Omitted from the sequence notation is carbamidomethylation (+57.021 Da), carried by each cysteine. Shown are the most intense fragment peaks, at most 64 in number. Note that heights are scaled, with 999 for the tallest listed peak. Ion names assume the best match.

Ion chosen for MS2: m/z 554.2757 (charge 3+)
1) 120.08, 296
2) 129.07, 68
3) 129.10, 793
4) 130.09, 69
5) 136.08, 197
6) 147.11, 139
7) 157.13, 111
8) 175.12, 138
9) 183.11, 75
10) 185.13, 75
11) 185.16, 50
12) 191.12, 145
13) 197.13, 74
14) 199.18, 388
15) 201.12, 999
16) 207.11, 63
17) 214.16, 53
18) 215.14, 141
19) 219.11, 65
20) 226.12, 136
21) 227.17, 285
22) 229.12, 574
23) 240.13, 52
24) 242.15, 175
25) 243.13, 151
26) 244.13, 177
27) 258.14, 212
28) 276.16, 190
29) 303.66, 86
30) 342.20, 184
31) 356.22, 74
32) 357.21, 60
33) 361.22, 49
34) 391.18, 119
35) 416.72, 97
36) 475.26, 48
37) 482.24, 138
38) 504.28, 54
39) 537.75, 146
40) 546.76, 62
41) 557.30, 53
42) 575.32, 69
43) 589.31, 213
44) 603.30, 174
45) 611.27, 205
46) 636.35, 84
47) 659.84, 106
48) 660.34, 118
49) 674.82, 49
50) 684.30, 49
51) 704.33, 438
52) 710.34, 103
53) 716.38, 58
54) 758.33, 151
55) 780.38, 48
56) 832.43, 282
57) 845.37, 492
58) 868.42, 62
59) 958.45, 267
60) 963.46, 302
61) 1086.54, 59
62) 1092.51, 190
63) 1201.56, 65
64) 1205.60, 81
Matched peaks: 147.11 y1 +K | 276.16 y2 +E | 391.18 y3 +D | 611.27 y5 +GY | 758.33 y6 +F | 845.37 y7 +S | 958.45 y8 +I | 1086.54 y9 +K | 1201.56 y10 +D | 674.82 y11^2+ +F | 710.34 y12^2+ +A | 129.07 b2 +GA | 242.15 b3 +I | 129.10 y1-H2O | 130.09 y1-NH3 | 258.14 y2-H2O | 214.16 a3 | 357.21 int(DKI) | 504.28 int(FDKI) | 120.08 immonium F | 136.08 immonium Y
Candidates, best first:
  GAIAFDKISFGYDEK, probability 90%
Monoisotopic mass: 1659.8144 Da
Explained intensity: 36%
Bond coverage: 12 of 14
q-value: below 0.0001
Source protein: ABC transporter ATP-binding protein (IGS65_002855, A0AAX1K3S8)
Residues the ladder does not order: G1-A2, G11-Y12
Likely also present: DLLLLEMKDNNSVR, 3+, precursor 553.96. Ions: 175.12 y1 | 229.12 b2 | 342.20 b3 | 361.22 y3 | 475.26 y4 | 589.31 y5 | 704.33 y6 | 832.43 y7 | 963.46 y8 | 1092.51 y9 | 1205.60 y10

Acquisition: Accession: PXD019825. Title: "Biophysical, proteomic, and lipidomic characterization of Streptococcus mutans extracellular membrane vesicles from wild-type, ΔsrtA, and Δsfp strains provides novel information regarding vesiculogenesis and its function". Species sampled: Streptococcus mutans serotype C. Sample conditions: material: cytoplasmic membrane; medium: Terleckyj defined medium; genotype: wild type. The peptides come from proteins digested with trypsin. Measured on Q Exactive HF.